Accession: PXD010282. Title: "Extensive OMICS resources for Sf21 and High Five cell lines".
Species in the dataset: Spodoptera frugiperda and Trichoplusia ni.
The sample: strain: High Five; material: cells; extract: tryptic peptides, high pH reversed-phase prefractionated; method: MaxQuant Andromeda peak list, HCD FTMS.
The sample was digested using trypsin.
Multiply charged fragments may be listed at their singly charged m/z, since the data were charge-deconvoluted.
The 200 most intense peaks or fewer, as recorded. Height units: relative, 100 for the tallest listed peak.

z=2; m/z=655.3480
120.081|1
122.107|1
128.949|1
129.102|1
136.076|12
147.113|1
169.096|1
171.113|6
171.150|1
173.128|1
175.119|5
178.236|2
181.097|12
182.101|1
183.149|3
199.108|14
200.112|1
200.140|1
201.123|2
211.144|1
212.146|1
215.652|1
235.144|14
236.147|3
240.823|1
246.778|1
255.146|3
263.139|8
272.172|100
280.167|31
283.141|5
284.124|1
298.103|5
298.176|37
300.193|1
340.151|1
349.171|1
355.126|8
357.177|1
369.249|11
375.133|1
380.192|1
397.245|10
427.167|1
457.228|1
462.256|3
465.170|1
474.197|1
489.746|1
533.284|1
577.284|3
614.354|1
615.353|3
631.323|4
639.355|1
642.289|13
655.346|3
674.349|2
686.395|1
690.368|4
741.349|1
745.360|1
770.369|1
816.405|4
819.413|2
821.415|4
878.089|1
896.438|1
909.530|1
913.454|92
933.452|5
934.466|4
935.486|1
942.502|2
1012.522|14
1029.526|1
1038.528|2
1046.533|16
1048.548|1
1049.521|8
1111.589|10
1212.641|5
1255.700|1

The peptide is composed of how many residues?
It has 12 residues.

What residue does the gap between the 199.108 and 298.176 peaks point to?
Observed difference: 99.068. Matching residue: valine (V). Residue mass: 99.068.

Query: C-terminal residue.
The residue is arginine (R).

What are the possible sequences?
PTVVPANPFDPR (prob. 99%)

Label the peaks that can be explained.
120.08 = F immonium | 169.10 = PA internal | 171.11 = a2+ | 173.13 = TV-CO internal | 175.12 = y1+ | 181.10 = b2-H2O+ | 182.10 = b2-H2O+ isotope | 199.11 = b2+ | 200.11 = b2+ isotope | 201.12 = TV internal | 255.15 = y2-NH3+ | 272.17 = y2+ | 280.17 = b3-H2O+ | 283.14 = PAN internal | 298.18 = b3+ | 300.19 = TVV internal | 369.25 = a4+ | 380.19 = PANP internal | 397.25 = b4+ | 457.23 = y8++ | 474.20 = NPFD internal | 631.32 = y5+ | 642.29 = PANPFD internal | 655.35 = precursor++ | 745.36 = y6+ | 816.41 = y7+ | 913.45 = y8+ | 1012.52 = y9+ | 1038.53 = b10+ | 1111.59 = y10+ | 1212.64 = y11+

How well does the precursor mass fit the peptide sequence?
Against the calculated m/z of 655.3486, the error is -0.9 ppm.